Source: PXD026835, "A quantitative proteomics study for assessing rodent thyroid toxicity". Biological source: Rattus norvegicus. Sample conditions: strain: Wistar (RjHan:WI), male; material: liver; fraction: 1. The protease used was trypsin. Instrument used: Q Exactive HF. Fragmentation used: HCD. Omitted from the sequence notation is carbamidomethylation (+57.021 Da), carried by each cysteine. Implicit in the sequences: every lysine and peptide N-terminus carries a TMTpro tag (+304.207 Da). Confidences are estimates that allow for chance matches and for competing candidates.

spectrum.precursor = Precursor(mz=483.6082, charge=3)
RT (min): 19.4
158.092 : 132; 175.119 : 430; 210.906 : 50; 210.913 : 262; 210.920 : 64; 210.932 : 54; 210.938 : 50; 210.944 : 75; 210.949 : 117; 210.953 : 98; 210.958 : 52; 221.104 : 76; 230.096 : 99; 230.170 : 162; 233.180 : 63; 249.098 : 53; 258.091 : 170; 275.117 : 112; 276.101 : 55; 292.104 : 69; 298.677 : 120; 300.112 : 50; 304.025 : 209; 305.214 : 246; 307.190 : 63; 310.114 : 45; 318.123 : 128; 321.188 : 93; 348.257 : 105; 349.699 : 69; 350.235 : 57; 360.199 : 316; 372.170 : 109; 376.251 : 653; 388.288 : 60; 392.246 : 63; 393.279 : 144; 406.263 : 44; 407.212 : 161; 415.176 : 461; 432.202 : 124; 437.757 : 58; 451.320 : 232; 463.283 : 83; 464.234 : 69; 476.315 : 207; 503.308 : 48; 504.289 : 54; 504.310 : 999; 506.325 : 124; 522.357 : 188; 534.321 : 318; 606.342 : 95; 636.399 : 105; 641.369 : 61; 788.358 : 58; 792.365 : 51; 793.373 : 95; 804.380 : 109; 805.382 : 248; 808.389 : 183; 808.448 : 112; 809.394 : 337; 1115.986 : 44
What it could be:
1. AQHGDNAK	99%
Modifications: only the fixed ones; Formula: C49[13C]14H103N15[15N]4O19; Monoisotopic mass: 1447.8029 Da; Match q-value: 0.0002; Precursor neutral mass: 1447.803 Da
Fragment annotation:
158.092 : 132 (unassigned); 175.119 : 430 (unassigned); 210.906 : 50 (unassigned); 210.913 : 262 (unassigned); 210.920 : 64 (unassigned); 210.932 : 54 (unassigned); 210.938 : 50 (unassigned); 210.944 : 75 (unassigned); 210.949 : 117 (unassigned); 210.953 : 98 (unassigned); 210.958 : 52 (unassigned); 221.104 : 76 (unassigned); 230.096 : 99 (unassigned); 230.170 : 162 (unassigned); 233.180 : 63 (unassigned); 249.098 : 53 (unassigned); 258.091 : 170 (unassigned); 275.117 : 112 (unassigned); 276.101 : 55 (unassigned); 292.104 : 69 (unassigned); 298.677 : 120 (unassigned); 300.112 : 50 (unassigned); 304.025 : 209 (unassigned); 305.214 : 246 (tag ion); 307.190 : 63 (unassigned); 310.114 : 45 (internal-HGD); 318.123 : 128 (unassigned); 321.188 : 93 (b3++); 348.257 : 105 (a1); 349.699 : 69 (b4++); 350.235 : 57 (unassigned); 360.199 : 316 (unassigned); 372.170 : 109 (unassigned); 376.251 : 653 (b1); 388.288 : 60 (unassigned); 392.246 : 63 (unassigned); 393.279 : 144 (unassigned); 406.263 : 44 (unassigned); 407.212 : 161 (b5++); 415.176 : 461 (unassigned); 432.202 : 124 (unassigned); 437.757 : 58 (unassigned); 451.320 : 232 (y1); 463.283 : 83 (unassigned); 464.234 : 69 (b6++); 476.315 : 207 (a2); 503.308 : 48 (unassigned); 504.289 : 54 (unassigned); 504.310 : 999 (b2); 506.325 : 124 (unassigned); 522.357 : 188 (y2); 534.321 : 318 (unassigned); 606.342 : 95 (unassigned); 636.399 : 105 (y3); 641.369 : 61 (b3); 788.358 : 58 (unassigned); 792.365 : 51 (unassigned); 793.373 : 95 (unassigned); 804.380 : 109 (unassigned); 805.382 : 248 (unassigned); 808.389 : 183 (unassigned); 808.448 : 112 (y5); 809.394 : 337 (unassigned); 1115.986 : 44 (unassigned)